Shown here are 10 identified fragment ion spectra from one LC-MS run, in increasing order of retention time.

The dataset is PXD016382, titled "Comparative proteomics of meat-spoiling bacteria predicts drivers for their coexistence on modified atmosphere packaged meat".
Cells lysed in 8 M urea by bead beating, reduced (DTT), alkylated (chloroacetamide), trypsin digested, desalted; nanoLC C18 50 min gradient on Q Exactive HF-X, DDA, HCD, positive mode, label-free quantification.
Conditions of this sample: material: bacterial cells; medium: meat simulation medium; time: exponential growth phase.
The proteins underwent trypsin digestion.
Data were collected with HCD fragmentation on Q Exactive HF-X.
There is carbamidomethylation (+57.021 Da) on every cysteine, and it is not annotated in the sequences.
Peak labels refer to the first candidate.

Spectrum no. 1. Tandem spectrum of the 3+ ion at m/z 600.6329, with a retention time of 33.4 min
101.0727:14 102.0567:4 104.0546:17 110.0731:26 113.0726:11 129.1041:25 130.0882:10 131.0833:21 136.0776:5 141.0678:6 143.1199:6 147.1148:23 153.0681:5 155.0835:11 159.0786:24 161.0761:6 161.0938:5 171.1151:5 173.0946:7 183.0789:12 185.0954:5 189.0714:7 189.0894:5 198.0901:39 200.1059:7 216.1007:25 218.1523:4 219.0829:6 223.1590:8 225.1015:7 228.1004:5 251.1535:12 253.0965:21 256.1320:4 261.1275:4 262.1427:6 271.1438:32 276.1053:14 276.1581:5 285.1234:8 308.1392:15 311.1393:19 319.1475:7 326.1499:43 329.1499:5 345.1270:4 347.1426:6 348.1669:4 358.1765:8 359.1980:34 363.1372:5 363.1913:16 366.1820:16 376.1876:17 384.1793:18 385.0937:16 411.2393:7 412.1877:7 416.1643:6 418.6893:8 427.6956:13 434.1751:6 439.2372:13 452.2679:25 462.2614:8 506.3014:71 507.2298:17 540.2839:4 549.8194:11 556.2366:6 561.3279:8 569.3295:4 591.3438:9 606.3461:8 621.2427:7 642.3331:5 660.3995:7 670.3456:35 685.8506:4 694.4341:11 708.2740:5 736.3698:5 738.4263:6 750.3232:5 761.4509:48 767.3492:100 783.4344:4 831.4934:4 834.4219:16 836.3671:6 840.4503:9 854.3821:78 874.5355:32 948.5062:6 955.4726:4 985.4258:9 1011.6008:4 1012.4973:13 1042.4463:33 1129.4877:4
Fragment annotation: 101.0727 = immonium Q, 102.0567 = a1, 104.0546 = immonium M, 110.0731 = immonium H, 129.1041 = y1-H2O, 130.0882 = y1-NH3, 147.1148 = y1, 173.0946 = a2, 183.0789 = b2-H2O, 218.1523 = y2, 311.1393 = b3-H2O, 329.1499 = b3, 412.1877 = b4-H2O, 452.2679 = y4, 606.3461 = y6-CH4SO, 642.3331 = y13^2, 670.3456 = y6, 685.8506 = y14^2, 736.3698 = y15^2, 783.4344 = y7, 840.4503 = y8, 948.5062 = y10-CH4SO, 955.4726 = y9, 1012.4973 = y10
Interpretation: EAQTSTGLGDGIAM(+15.99)PHAK (0.99)
Modifications: oxidation on M14; Calculated monoisotopic mass: 1798.8520 Da; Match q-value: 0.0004
Probably co-isolated: TSHITVVVSEK (2+, m/z 600.34): 189.0894 = b2, 276.1581 = y2, 326.1499 = b3, 363.1913 = y3, 439.2372 = b4, 462.2614 = y4, 540.2839 = b5, 561.3279 = y5, 660.3995 = y6, 738.4263 = b7, 761.4509 = y7, 874.5355 = y8, 1011.6008 = y9

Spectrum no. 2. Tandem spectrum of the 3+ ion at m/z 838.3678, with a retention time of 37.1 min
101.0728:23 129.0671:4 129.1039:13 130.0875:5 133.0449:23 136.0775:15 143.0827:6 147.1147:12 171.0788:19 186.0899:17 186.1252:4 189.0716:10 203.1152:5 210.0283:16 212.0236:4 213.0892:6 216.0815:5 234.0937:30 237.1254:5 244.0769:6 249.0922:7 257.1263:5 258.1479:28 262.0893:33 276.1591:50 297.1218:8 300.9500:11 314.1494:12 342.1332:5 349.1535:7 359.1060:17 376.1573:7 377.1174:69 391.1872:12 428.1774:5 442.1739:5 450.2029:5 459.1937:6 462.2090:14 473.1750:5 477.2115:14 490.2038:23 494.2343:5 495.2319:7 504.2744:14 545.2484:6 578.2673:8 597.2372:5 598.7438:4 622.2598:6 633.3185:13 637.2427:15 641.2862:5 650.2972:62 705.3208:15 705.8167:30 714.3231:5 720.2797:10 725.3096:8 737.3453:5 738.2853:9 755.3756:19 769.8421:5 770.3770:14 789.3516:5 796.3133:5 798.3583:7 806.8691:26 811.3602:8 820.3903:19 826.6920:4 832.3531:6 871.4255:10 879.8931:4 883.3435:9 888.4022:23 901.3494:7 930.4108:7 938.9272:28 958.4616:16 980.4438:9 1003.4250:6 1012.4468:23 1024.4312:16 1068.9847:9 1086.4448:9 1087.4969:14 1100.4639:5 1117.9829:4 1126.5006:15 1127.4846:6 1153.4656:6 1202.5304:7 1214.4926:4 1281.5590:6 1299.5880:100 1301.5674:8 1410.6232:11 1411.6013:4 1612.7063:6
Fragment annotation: 101.0728 = immonium Q, 129.1039 = y1-H2O, 130.0875 = y1-NH3, 133.0449 = a1, 136.0775 = immonium Y, 147.1147 = y1, 186.0899 = internal-GQ, 213.0892 = internal-PD, 234.0937 = a2, 244.0769 = b2-H2O, 249.0922 = internal-M(+15.99)T, 257.1263 = internal-QQ, 258.1479 = y2-H2O, 262.0893 = b2, 276.1591 = y2, 314.1494 = internal-GQQ, 342.1332 = internal-PDE, 349.1535 = internal-YGQ, 359.1060 = b3-H2O, 376.1573 = internal-DLM(+15.99), 377.1174 = b3, 391.1872 = y3, 450.2029 = internal-TYGQ, 462.2090 = a4, 490.2038 = b4, 504.2744 = y4, 633.3185 = y5, 637.2427 = b5, 641.2862 = y11-H2O^2, 650.2972 = y11^2, 705.3208 = y12-H2O^2, 705.8167 = y12-NH3^2, 714.3231 = y12^2, 720.2797 = b6-H2O, 738.2853 = b6, 769.8421 = y13-NH3^2, 770.3770 = y6, 798.3583 = y14-NH3^2, 806.8691 = y14^2, 832.3531 = precursor-H2O^3, 871.4255 = y7, 879.8931 = y15-NH3^2, 883.3435 = b7-H2O, 888.4022 = y15^2, 901.3494 = b7, 930.4108 = y16-NH3^2, 938.9272 = y16^2, 958.4616 = y8, 980.4438 = y17-CH4SO^2, 1012.4468 = y17^2, 1068.9847 = y18^2, 1086.4448 = b9, 1087.4969 = y9, 1117.9829 = y19-NH3^2, 1126.5006 = y19^2, 1202.5304 = y10, 1214.4926 = b10, 1299.5880 = y11, 1410.6232 = y12-NH3
Interpretation: CTDLM(+15.99)TYGQQPDESTHELDEK (0.99)
Modifications: oxidation on M5; Calculated monoisotopic mass: 2512.0370 Da; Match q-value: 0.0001; From protein: Glyoxalase/bleomycin resistance/extradiol dioxygenase family protein (RAK27_09165, A0AAW9K217); Organism: Carnobacterium maltaromaticum

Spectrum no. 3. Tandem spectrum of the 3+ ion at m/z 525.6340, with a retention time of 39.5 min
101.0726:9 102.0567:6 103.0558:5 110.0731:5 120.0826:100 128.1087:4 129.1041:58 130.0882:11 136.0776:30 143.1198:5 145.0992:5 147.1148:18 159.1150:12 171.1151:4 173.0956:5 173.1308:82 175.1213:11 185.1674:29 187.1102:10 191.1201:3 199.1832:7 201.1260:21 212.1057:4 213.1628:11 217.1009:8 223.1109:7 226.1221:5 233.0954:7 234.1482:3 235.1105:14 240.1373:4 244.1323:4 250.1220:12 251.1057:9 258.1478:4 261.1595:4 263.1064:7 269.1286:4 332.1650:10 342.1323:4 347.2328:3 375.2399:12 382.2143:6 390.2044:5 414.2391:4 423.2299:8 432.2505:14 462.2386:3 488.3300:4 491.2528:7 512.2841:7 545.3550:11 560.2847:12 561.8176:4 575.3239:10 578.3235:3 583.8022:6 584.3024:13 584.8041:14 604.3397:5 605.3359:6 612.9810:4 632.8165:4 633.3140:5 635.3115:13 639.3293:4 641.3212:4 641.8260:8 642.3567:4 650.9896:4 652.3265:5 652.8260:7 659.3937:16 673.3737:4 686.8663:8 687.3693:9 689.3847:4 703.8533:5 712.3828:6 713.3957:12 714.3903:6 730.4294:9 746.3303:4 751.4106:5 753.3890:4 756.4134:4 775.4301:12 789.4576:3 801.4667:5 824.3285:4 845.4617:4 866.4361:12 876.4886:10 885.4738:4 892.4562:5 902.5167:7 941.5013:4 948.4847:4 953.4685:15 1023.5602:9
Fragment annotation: 136.0776 = immonium Y, 175.1213 = y1, 375.2399 = y3, 423.2299 = b8^2, 488.3300 = y4, 560.2847 = b5, 659.3937 = y6, 673.3737 = b6, 713.3957 = y7-NH3, 730.4294 = y7, 756.4134 = b7-H2O, 801.4667 = y8, 845.4617 = b8, 902.5167 = y9
Interpretation: KYPNGITAANGLTVR (0.90)
Modifications: none; Calculated monoisotopic mass: 1573.8576 Da; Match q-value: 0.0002

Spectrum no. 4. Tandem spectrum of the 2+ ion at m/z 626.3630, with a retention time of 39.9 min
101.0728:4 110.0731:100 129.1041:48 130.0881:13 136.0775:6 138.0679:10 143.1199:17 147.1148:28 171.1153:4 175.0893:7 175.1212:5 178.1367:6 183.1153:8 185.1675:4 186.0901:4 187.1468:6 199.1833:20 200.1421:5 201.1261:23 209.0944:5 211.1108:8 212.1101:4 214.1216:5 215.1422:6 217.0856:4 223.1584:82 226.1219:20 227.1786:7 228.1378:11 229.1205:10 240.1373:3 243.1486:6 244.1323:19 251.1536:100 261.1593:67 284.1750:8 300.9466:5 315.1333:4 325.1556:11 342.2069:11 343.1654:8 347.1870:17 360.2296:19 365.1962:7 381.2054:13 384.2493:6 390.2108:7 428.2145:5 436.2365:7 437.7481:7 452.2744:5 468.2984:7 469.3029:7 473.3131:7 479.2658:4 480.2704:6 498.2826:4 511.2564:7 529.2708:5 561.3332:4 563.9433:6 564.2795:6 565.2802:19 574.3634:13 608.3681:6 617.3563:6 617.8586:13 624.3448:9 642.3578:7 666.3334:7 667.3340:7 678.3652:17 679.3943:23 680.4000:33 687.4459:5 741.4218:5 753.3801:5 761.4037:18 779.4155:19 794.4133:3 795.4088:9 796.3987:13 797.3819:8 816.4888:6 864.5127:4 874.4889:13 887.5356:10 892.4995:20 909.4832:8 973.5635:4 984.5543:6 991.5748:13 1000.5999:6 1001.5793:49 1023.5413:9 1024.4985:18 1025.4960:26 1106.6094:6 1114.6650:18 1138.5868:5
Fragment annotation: 110.0731 = immonium H, 129.1041 = y1-H2O, 130.0881 = y1-NH3, 147.1148 = y1, 186.0901 = internal-NA, 187.1468 = internal-IT-CO, 200.1421 = internal-LN-CO, 214.1216 = internal-VN, 215.1422 = internal-IT, 223.1584 = a2, 228.1378 = internal-LN, 243.1486 = y2-H2O, 244.1323 = y2-NH3, 251.1536 = b2, 261.1593 = y2, 315.1333 = internal-NAE, 347.1870 = b3-H2O, 360.2296 = y3, 365.1962 = b3, 381.2054 = b7-H2O^2, 390.2108 = b7^2, 436.2365 = b4, 437.7481 = b8-H2O^2, 473.3131 = y4, 565.2802 = b5, 574.3634 = y5, 617.3563 = precursor-H2O^2, 678.3652 = b6, 687.4459 = y6, 761.4037 = b7-H2O, 779.4155 = b7, 816.4888 = y7, 874.4889 = b8-H2O, 887.5356 = y8, 892.4995 = b8, 973.5635 = b9-H2O, 984.5543 = y9-NH3, 991.5748 = b9, 1001.5793 = y9, 1114.6650 = y10
Interpretation: HLNAEITLVNK (0.99)
Modifications: none; Calculated monoisotopic mass: 1250.6983 Da; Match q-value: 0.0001; From protein: NAD(P)/FAD-dependent oxidoreductase (RAK27_00695, A0AAW9K4A7); Organism: Carnobacterium maltaromaticum

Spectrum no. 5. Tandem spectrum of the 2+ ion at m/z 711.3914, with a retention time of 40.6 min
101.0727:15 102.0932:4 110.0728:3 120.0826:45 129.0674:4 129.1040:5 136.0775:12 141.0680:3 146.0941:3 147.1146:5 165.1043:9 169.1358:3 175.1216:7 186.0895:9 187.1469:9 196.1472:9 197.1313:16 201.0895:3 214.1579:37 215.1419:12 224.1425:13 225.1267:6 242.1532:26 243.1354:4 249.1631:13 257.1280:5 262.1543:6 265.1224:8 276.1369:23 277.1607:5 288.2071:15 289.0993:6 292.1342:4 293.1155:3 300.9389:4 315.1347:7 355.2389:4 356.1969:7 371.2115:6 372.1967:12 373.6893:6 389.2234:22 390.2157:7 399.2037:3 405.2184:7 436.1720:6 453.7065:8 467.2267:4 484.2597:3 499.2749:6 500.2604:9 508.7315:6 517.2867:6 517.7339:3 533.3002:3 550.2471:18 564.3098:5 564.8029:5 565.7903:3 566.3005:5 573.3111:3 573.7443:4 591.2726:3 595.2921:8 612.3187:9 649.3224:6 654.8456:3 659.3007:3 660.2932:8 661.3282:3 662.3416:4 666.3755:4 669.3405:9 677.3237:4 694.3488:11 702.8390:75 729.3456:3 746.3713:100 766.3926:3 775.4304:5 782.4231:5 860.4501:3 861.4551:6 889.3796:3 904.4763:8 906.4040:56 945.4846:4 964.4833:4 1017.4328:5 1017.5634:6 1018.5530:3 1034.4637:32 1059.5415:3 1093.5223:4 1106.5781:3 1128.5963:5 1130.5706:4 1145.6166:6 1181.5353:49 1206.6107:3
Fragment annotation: 101.0727 = immonium Q, 129.1040 = y1-H2O, 136.0775 = immonium Y, 147.1146 = y1, 249.1631 = a2, 277.1607 = b2, 405.2184 = b3, 533.3002 = y4, 564.3098 = y9-H2O^2, 564.8029 = b9-H2O^2, 573.3111 = y9^2, 654.8456 = y10^2, 662.3416 = y5, 775.4304 = y6, 904.4763 = y7, 1017.5634 = y8, 1128.5963 = b9-H2O, 1145.6166 = y9
Interpretation: LYQLELEEKEK (0.90)
Modifications: none; Calculated monoisotopic mass: 1420.7450 Da; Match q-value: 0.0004
Probably co-isolated: QLFQCPVCQSR (2+, m/z 711.85): 175.1216 = y1, 242.1532 = b2, 262.1543 = y2, 389.2234 = b3, 390.2157 = y3, 517.2867 = b4, 550.2471 = y4, 746.3713 = y6, 906.4040 = y7, 1034.4637 = y8, 1181.5353 = y9

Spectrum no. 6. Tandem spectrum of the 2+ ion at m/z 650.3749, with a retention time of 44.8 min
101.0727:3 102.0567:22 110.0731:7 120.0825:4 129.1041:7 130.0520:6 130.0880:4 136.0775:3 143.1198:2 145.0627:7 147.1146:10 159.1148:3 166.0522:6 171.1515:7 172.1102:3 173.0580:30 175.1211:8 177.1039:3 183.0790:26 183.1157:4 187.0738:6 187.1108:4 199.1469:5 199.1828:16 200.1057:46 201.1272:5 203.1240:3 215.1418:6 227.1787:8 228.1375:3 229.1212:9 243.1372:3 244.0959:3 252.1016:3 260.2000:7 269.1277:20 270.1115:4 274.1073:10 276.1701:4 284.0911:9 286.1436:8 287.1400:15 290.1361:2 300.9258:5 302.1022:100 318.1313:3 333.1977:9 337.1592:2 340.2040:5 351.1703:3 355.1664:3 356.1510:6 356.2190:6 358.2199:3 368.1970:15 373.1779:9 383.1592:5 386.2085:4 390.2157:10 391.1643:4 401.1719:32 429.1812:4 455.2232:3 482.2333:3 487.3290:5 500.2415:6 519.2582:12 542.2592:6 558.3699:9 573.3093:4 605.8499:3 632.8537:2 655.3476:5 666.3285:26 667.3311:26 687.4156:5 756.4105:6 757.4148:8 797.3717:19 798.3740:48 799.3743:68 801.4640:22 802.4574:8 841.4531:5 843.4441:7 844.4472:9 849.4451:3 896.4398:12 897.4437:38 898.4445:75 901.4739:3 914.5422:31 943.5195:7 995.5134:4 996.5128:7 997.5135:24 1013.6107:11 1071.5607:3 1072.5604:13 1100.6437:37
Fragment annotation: 101.0727 = immonium Q, 102.0567 = immonium E, 129.1041 = y1-H2O, 130.0880 = y1-NH3, 147.1146 = y1, 172.1102 = a2, 183.0790 = b2-NH3, 200.1057 = b2, 260.2000 = y2, 269.1277 = b3-H2O, 270.1115 = b3-NH3, 287.1400 = b3, 368.1970 = b4-H2O, 386.2085 = b4, 429.1812 = internal-NEAN, 487.3290 = y4, 558.3699 = y5, 605.8499 = y11-H2O^2, 687.4156 = y6, 801.4640 = y7, 914.5422 = y8, 1013.6107 = y9, 1100.6437 = y10
Interpretation: AQSVINEANIIK (0.99)
Modifications: none; Calculated monoisotopic mass: 1298.7194 Da; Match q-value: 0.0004; From protein: Peptide chain release factor 2 (prfB, A0AAW9K2R8); Organism: Carnobacterium maltaromaticum
Probably co-isolated: DGEVVMFENTR (2+, m/z 648.81): 173.0580 = b2, 175.1211 = y1, 276.1701 = y2, 302.1022 = b3, 390.2157 = y3, 401.1719 = b4, 500.2415 = b5, 519.2582 = y4, 666.3285 = y5, 797.3717 = y6, 896.4398 = y7, 995.5134 = y8

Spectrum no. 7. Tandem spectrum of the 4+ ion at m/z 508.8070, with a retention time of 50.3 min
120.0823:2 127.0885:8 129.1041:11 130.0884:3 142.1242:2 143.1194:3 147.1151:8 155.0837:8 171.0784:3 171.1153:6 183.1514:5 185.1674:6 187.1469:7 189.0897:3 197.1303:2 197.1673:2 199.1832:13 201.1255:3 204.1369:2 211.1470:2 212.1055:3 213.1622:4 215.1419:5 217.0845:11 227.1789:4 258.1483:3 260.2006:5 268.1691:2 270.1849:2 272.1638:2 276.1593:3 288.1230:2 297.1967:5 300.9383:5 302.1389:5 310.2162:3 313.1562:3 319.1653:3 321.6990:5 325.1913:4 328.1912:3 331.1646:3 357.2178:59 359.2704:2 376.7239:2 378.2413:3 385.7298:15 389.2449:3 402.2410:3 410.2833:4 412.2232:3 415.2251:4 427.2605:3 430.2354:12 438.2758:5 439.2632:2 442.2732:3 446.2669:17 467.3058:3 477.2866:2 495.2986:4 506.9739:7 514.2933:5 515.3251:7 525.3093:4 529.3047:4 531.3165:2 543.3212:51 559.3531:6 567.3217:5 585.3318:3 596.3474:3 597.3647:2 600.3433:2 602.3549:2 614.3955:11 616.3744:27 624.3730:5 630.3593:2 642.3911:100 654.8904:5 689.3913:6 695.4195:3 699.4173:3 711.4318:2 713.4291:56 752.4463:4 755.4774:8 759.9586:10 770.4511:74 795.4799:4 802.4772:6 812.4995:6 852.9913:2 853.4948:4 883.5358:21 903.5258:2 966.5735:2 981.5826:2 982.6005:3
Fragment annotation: 129.1041 = y1-H2O, 130.0884 = y1-NH3, 147.1151 = y1, 199.1832 = a2, 227.1789 = b2, 260.2006 = y2, 310.2162 = b3-H2O, 359.2704 = y3, 506.9739 = y13^3, 514.2933 = b5, 596.3474 = y10-H2O^2, 654.8904 = y11^2, 711.4318 = y12^2, 759.9586 = y13^2, 795.4799 = y14^2, 852.9913 = y15^2, 853.4948 = y7, 981.5826 = y8
Interpretation: ILTDAPIVEVKEDHIVLK (0.90)
Modifications: none; Calculated monoisotopic mass: 2031.1616 Da; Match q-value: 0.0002; From protein: NADH:ubiquinone reductase (non-electrogenic) (RAK27_12665, A0AAW9KBH1); Organism: Carnobacterium maltaromaticum

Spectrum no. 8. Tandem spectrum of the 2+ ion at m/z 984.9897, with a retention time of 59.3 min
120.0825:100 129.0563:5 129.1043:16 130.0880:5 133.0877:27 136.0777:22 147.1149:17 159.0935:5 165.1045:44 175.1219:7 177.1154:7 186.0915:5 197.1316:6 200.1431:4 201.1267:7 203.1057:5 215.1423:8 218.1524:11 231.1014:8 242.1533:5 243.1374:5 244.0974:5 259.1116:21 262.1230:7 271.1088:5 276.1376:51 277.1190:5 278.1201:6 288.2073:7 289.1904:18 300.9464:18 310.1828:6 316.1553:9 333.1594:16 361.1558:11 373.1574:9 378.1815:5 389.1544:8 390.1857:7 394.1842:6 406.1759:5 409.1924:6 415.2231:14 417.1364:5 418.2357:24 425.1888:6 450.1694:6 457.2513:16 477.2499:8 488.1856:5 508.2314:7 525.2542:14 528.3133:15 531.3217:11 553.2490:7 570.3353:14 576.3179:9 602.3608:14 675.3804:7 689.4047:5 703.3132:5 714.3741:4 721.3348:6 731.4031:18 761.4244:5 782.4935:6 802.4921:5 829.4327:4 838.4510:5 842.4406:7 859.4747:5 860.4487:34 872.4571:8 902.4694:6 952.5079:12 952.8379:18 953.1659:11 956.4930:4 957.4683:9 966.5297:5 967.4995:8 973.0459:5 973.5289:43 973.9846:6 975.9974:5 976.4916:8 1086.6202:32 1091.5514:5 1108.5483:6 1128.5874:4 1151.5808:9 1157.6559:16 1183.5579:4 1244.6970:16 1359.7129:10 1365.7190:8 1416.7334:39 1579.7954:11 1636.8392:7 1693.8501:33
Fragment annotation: 120.0825 = immonium F, 129.1043 = y1-H2O, 130.0880 = y1-NH3, 136.0777 = immonium Y, 147.1149 = y1, 186.0915 = internal-QG, 200.1431 = y2-H2O, 201.1267 = y2-NH3, 215.1423 = internal-LE-CO, 218.1524 = y2, 243.1374 = internal-LE, 259.1116 = b2-NH3, 276.1376 = b2, 289.1904 = y3, 333.1594 = b3, 373.1574 = b4-NH3, 390.1857 = b4, 406.1759 = internal-QGGY, 418.2357 = y4, 525.2542 = a5, 531.3217 = y5, 553.2490 = b5, 602.3608 = y6, 714.3741 = y7-NH3, 731.4031 = y7, 842.4406 = y8-H2O, 860.4487 = y8, 973.5289 = y9, 975.9974 = precursor-H2O^2, 976.4916 = precursor-NH3^2, 1086.6202 = y10, 1157.6559 = y11, 1244.6970 = y12, 1359.7129 = y13, 1416.7334 = y14, 1579.7954 = y15, 1636.8392 = y16, 1693.8501 = y17
Interpretation: FQGGYGDSALLEEAIEAAK (0.90)
Modifications: none; Calculated monoisotopic mass: 1967.9476 Da; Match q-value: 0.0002; From protein: Histidine phosphatase family protein (RAK27_15150, A0AAW9JXI5); Organism: Carnobacterium maltaromaticum

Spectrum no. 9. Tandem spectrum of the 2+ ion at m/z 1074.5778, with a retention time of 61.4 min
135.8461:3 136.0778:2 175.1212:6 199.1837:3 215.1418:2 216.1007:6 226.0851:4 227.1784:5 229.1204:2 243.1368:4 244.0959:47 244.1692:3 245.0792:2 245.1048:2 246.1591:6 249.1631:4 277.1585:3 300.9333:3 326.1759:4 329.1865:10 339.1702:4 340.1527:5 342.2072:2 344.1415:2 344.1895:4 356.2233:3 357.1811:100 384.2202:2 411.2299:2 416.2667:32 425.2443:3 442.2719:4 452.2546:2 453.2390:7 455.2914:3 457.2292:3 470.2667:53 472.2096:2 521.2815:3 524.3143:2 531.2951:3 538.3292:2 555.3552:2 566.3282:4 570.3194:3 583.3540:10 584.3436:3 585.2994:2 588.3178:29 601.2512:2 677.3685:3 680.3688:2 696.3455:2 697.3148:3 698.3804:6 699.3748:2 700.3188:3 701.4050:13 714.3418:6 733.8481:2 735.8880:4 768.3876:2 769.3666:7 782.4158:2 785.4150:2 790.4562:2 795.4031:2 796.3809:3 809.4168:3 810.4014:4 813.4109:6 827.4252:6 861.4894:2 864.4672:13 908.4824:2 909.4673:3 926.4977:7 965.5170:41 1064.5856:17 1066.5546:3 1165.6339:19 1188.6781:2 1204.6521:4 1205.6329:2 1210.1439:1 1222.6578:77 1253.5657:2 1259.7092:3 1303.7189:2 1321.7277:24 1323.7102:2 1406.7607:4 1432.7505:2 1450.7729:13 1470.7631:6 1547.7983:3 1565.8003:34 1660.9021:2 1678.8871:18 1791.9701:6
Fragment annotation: 136.0778 = immonium Y, 175.1212 = y1, 199.1837 = internal-LL-CO, 215.1418 = internal-EL-CO, 216.1007 = a2, 226.0851 = b2-H2O, 227.1784 = internal-LL, 229.1204 = internal-ID, 243.1368 = internal-EL, 244.0959 = b2, 245.0792 = internal-DE, 246.1591 = y2, 249.1631 = internal-YI-CO, 277.1585 = internal-YI, 329.1865 = a3, 339.1702 = b3-H2O, 340.1527 = b3-NH3, 342.2072 = internal-LID, 356.2233 = internal-ELL, 357.1811 = b3, 416.2667 = y4, 442.2719 = a4, 452.2546 = b4-H2O, 453.2390 = b4-NH3, 455.2914 = internal-LLID, 470.2667 = b4, 531.2951 = y5, 555.3552 = a5, 566.3282 = b5-NH3, 583.3540 = b5, 588.3178 = y6, 680.3688 = b6-H2O, 698.3804 = b6, 701.4050 = y7, 809.4168 = b7-H2O, 810.4014 = b7-NH3, 827.4252 = b7, 864.4672 = y8, 908.4824 = b8-H2O, 909.4673 = b8-NH3, 926.4977 = b8, 965.5170 = y9, 1064.5856 = y10, 1066.5546 = b10-H2O, 1165.6339 = y11, 1204.6521 = y12-H2O, 1205.6329 = y12-NH3, 1222.6578 = y12, 1303.7189 = y13-H2O, 1321.7277 = y13, 1432.7505 = y14-H2O, 1450.7729 = y14, 1547.7983 = y15-H2O, 1565.8003 = y15, 1678.8871 = y16, 1791.9701 = y17
Interpretation: NELLIDEVGTVTYIGDGIAR (0.99)
Modifications: none; Calculated monoisotopic mass: 2147.1110 Da; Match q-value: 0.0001; From protein: ATP synthase subunit alpha (atpA, A0AAW9K0G7); Organism: Carnobacterium maltaromaticum

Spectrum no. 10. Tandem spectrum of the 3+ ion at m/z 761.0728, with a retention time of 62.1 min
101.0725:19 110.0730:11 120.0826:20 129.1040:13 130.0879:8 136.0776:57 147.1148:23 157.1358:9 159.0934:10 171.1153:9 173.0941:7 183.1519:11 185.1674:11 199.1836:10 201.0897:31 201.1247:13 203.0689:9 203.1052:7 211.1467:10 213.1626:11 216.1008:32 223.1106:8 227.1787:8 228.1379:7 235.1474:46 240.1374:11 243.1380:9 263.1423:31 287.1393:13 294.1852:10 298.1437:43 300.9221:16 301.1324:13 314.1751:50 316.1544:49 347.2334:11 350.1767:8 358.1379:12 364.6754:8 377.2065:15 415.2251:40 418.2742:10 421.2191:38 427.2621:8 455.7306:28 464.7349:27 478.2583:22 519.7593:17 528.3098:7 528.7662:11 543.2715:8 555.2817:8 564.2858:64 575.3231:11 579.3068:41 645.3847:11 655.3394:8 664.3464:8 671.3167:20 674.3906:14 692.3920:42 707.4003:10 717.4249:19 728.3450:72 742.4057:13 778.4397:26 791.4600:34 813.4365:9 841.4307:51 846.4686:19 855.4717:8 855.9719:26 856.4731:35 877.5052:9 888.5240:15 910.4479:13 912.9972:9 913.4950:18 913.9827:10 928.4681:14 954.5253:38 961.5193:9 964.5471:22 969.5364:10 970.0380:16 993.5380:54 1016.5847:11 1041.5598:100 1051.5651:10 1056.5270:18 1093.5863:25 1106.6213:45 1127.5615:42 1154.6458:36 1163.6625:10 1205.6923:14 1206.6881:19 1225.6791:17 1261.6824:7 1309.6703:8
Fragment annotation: 101.0725 = immonium Q, 110.0730 = immonium H, 129.1040 = y1-H2O, 130.0879 = y1-NH3, 136.0776 = immonium Y, 147.1148 = y1, 171.1153 = internal-GL, 185.1674 = internal-VL-CO, 201.1247 = internal-LS, 203.1052 = internal-TT, 213.1626 = internal-VL, 216.1008 = internal-SQ, 235.1474 = internal-YV-CO, 243.1380 = internal-LE, 263.1423 = internal-YV, 287.1393 = internal-SQA, 301.1324 = b2, 350.1767 = internal-SYV, 364.6754 = b7^2, 377.2065 = y3, 421.2191 = b8^2, 455.7306 = b9-H2O^2, 464.7349 = b9^2, 478.2583 = y4, 519.7593 = b10-H2O^2, 528.7662 = b10^2, 555.2817 = b11-H2O^2, 564.2858 = b11^2, 579.3068 = y5, 655.3394 = b13-H2O^2, 664.3464 = b13^2, 671.3167 = b6, 692.3920 = y6, 728.3450 = b7, 791.4600 = y7, 813.4365 = a8, 841.4307 = b8, 910.4479 = b9-H2O, 928.4681 = b9, 954.5253 = y8, 1041.5598 = y9, 1056.5270 = b10, 1127.5615 = b11, 1154.6458 = y10, 1225.6791 = y11, 1309.6703 = b13-H2O
Interpretation: HYLEGAGLSQAISYVLTTTEK (0.99)
Modifications: none; Calculated monoisotopic mass: 2280.1638 Da; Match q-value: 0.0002; From protein: Phenylalanine--tRNA ligase beta subunit (pheT, A0AAW9K3W0); Organism: Carnobacterium maltaromaticum
Probably co-isolated: DSIVIFEGELASLK (2+, m/z 760.93): 203.0689 = b2, 316.1544 = b3, 347.2334 = y3, 415.2251 = b4, 418.2742 = y4, 528.3098 = b5, 717.4249 = y7, 846.4686 = y8, 993.5380 = y9, 1106.6213 = y10, 1205.6923 = y11